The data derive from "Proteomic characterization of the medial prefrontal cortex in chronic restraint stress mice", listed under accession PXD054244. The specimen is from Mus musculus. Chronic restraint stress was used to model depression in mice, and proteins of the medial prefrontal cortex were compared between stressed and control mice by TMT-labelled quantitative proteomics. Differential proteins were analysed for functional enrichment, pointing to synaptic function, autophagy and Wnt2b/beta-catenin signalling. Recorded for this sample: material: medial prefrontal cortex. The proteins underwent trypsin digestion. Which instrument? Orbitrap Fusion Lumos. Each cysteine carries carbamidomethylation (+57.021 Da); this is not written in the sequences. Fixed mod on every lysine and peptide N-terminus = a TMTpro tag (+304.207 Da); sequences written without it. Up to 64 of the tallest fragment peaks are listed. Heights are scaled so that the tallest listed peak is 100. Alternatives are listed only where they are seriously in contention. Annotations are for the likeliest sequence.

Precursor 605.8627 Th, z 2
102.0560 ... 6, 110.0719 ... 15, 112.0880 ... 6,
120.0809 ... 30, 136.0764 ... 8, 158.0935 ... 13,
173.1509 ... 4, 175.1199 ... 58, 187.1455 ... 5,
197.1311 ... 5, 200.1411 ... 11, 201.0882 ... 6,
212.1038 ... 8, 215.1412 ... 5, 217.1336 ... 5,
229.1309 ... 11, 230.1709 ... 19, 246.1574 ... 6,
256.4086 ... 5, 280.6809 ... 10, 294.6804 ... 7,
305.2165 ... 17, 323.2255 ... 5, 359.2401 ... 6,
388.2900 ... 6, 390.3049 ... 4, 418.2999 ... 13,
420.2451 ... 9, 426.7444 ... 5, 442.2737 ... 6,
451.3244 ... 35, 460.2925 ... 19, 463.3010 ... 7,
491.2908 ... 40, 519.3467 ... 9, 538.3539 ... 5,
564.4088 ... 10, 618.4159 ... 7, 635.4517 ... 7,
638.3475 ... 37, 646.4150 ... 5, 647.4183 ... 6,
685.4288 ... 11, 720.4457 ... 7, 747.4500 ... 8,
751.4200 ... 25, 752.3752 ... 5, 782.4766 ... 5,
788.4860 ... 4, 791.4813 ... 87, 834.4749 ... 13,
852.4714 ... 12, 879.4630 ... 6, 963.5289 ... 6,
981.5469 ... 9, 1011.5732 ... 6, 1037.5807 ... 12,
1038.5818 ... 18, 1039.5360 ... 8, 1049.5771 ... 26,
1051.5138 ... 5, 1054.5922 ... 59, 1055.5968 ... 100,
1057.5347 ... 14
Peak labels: y1 +R 175.12; y2 +A 246.16; y3 +L 359.24; y4 +T 460.29; y6 +FL 720.45; y7 +A 791.48; b1 +D 420.25; b2 +A 491.29; b3 +F 638.35; b4 +L 751.42; b5 +T 852.47; y1-NH3 158.09; y2-NH3 229.13; y4-H2O 442.27; b5-H2O 834.47; imm R-NH3 112.09; imm F 120.08; intact tag 305.22
Ranking:
  DAFLTLAR: 99%
Modifications: only the fixed ones
Molecular formula: C49[13C]7H92N12[15N]2O15
Theoretical neutral mass: 1209.7042 Da
Precursor mass error: +5.5 ppm
Matched intensity: 42%
Bond coverage: 7 of 7
Residues whose order the peaks leave open: none